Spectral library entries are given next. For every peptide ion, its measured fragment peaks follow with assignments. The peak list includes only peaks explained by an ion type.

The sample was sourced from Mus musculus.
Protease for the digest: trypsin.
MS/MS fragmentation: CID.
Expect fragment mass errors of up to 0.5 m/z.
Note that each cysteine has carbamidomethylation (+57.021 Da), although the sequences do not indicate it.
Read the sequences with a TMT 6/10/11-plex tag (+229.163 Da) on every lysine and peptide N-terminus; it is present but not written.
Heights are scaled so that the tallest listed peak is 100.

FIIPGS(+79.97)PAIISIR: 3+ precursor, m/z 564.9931
532.28; I=100 = prec-H3PO4+++
546.03; I=35 = y10++
603.37; I=31 = b3 or b9++
488.19; I=8 = y4
601.20; I=4 = y5
385.33; I=4 = y7++
375.13; I=2 = y3
700.17; I=2 = b4
602.24; I=2 = y5 13C
489.19; I=1 = y4 13C
Posterior probability: 0.99